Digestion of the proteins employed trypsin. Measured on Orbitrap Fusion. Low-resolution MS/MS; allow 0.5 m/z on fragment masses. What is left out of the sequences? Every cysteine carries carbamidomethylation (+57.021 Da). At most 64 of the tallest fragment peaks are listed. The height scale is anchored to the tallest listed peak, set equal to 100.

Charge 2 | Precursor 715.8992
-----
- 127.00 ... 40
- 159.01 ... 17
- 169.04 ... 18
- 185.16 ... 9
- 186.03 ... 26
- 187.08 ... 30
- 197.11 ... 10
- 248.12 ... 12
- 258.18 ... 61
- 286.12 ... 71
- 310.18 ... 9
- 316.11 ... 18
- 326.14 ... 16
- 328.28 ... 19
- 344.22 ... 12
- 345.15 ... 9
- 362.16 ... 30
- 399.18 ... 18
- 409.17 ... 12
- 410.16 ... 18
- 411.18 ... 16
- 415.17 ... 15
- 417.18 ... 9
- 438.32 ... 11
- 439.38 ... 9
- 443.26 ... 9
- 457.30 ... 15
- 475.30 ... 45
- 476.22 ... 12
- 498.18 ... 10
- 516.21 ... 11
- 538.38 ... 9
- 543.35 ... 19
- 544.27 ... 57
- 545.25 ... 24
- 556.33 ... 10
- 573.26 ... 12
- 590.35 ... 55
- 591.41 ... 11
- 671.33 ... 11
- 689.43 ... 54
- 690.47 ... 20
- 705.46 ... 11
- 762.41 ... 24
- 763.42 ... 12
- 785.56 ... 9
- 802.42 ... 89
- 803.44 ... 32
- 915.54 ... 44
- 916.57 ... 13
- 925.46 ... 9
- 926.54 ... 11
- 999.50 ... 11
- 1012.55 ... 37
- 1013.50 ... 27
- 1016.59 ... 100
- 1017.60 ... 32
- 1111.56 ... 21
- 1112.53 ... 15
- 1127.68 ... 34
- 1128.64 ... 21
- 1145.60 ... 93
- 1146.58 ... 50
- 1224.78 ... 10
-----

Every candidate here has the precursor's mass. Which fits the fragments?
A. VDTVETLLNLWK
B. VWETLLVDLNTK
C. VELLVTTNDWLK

Choice B (VWETLLVDLNTK). Match counts for b and y ions: 4 for A, 14 for B and 2 for C.

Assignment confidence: firm
Assigned peaks: 1016.59 -> y9 | 1145.60 -> y10 | 802.42 -> y7 | 286.12 -> b2 | 258.18 -> a2 | 590.35 -> y5 | 689.43 -> y6 | 1146.58 -> y10 M+1 | 475.30 -> y4 | 915.54 -> y8 | 803.44 -> y7 M+1 | 1017.60 -> y9 M+1 | 362.16 -> y3 | 690.47 -> y6 M+1 | 159.01 -> immonium W | 457.30 -> y4-H2O | 415.17 -> b3 | 916.57 -> y8 M+1 | 344.22 -> y3-H2O | 573.26 -> y5-NH3 or y10 2+ | 476.22 -> y4 M+1 | 248.12 -> y2 | 671.33 -> y6-H2O | 591.41 -> y5 M+1 | 516.21 -> b4 | 498.18 -> b4-H2O